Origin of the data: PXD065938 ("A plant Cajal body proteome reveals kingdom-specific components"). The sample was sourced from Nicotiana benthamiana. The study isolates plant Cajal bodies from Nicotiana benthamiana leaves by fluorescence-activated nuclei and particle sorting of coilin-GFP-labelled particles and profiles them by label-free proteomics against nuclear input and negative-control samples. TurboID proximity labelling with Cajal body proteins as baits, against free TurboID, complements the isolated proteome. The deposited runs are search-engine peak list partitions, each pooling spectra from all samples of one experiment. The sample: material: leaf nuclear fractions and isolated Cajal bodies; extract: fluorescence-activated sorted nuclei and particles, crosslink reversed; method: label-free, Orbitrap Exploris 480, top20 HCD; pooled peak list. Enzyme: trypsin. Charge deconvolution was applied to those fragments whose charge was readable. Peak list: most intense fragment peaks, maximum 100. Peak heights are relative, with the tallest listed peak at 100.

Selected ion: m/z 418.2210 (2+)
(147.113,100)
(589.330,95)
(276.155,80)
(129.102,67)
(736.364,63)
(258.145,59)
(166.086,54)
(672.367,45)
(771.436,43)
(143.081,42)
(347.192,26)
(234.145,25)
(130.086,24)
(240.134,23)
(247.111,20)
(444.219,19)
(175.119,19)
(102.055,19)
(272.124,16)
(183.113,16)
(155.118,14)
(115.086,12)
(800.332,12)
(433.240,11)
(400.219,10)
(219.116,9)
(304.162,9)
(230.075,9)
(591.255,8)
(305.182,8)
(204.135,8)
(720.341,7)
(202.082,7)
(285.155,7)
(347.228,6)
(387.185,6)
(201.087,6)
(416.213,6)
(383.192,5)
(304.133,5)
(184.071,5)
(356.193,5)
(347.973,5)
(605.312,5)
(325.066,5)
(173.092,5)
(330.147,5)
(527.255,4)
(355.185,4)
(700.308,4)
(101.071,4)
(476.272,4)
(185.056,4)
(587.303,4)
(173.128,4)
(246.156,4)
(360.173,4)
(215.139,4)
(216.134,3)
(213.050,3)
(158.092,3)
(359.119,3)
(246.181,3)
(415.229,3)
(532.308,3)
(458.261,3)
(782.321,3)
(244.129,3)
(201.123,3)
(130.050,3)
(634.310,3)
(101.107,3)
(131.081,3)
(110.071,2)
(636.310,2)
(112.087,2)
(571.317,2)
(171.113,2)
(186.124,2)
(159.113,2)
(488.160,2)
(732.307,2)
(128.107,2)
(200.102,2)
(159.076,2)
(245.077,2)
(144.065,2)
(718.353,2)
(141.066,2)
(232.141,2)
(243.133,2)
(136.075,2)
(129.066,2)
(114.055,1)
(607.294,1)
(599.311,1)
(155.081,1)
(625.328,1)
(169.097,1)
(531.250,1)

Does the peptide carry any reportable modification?
Yes. Reportable: oxidation on M2.

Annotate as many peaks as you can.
[(147.113, "y1 +K"), (234.145, "y2 +S"), (305.182, "y3 +A"), (433.240, "y4 +Q"), (532.308, "y5 +V"), (589.330, "y6 +G"), (736.364, "y7 +M(ox)"), (247.111, "b2 +VM(ox)"), (304.133, "b3 +G"), (129.102, "y1-18"), (130.086, "y1-17"), (216.134, "y2-18"), (415.229, "y4-18"), (416.213, "y4-17"), (258.145, "y5-17^2+"), (571.317, "y6-18"), (672.367, "y7-64"), (718.353, "y7-18"), (360.173, "y7-17^2+"), (183.113, "b2-64"), (240.134, "b3-64"), (625.328, "b7-64"), (219.116, "a2"), (285.155, "int. GVQ"), (356.193, "int. GVQA"), (101.071, "imm Q"), (101.107, "imm K")]

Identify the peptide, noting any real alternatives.
* VM(ox)GVQASK, probability 0.99